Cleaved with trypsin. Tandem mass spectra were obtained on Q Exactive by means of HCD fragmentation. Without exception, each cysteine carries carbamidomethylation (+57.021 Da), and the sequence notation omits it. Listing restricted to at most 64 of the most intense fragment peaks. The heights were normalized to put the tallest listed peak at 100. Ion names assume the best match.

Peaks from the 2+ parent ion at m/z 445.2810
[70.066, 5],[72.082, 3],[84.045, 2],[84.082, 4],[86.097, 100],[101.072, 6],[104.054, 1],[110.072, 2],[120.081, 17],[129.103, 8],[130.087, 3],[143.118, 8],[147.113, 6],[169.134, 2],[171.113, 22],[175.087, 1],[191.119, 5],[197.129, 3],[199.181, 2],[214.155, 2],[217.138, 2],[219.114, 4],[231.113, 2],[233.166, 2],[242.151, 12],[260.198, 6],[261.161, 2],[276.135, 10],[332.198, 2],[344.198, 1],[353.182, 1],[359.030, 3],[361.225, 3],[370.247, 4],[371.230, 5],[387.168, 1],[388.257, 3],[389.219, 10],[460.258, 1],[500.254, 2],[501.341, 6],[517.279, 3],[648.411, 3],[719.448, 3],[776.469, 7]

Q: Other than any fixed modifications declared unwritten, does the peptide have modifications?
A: Nope.

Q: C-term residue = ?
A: Lysine, i.e. K.

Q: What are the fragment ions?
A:
- y1 +K, 147.11
- y2 +I, 260.20
- y3 +Q, 388.26
- y4 +L, 501.34
- y5 +F, 648.41
- y6 +A, 719.45
- y7 +G, 776.47
- b2 +LG, 171.11
- b3 +A, 242.15
- b4 +F, 389.22
- y1-H2O, 129.10
- y1-NH3, 130.09
- y3-H2O, 370.25
- y3-NH3, 371.23
- a2, 143.12
- a3, 214.16
- a4, 361.23
- int AF-CO, 191.12
- int AF, 219.11
- int FL-CO, 233.17
- int FL, 261.16
- int GAF, 276.14
- int AFL, 332.20
- int AFLQ, 460.26
- Imm-Q-NH3, 84.05
- Imm-K-NH3, 84.08
- Imm-L/I, 86.10
- Imm-Q, 101.07
- Imm-F, 120.08

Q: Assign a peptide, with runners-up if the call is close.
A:
1) LGAFLQIK | firm, 99%

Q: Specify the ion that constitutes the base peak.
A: The ion at m/z 86.097 is Imm-L/I, corresponding to the immonium ion of leucine or isoleucine.

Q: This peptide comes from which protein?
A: Chemotaxis protein CheY-like protein (cheY, Q1PXM5, Kuenenia stuttgartiensis), residues 117 to 124.